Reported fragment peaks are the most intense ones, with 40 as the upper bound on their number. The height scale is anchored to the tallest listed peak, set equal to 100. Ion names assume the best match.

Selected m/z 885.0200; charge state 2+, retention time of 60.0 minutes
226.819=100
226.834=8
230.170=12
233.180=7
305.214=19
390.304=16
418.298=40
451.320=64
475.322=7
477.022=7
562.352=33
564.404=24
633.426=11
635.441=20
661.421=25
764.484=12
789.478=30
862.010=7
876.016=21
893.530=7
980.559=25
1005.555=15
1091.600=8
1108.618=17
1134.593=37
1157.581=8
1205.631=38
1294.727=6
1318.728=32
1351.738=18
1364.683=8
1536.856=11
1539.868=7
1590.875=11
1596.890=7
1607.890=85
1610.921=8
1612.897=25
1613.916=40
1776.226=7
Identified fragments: y1 +K[TMTpro] (451.320), y2 +I (564.404), y3 +A (635.441), y4 +E (764.484), y5 +E (893.530), y6 +S (980.559), y7 +Q (1108.618), y9 +SV (1294.727), y10 +G (1351.738), b1 +[TMTpro]-L (418.298), b2 +G (475.322), b3 +S (562.352), b4 +V (661.421), b5 +Q (789.478), b7 +SE (1005.555), b8 +E (1134.593), b9 +A (1205.631), b10 +I (1318.728), y7-NH3 (1091.600), a1 (390.304), a4 (633.426), p-H2O²⁺ (876.016), intact tag (305.214)
Candidate: [TMTpro]-LGSVQSEEAIK[TMTpro]
Confidence in the match: near certain
PTMs: a TMTpro tag on the N-terminus and a TMTpro tag on K11
Formula: C65[13C]14H135N15[15N]4O25
Monoisotopic mass: 1768.0228 Da
Precursor error: +1.5 ppm
Bonds covered: 10 of 10
Organism: Bdellovibrio bacteriovorus
Observed mass: 1768.025 Da
Order not shown by the fragments: none

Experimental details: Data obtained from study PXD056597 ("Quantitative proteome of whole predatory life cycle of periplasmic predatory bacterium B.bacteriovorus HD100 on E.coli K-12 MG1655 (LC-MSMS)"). The sample under study is from Bdellovibrio bacteriovorus HD100. Sample details: strain: HD100 and K-12 MG1655; material: cell pellet; genotype: wild type; medium: Ca/HEPES buffer. The protease here was trypsin. Instrument used: Orbitrap Fusion Lumos.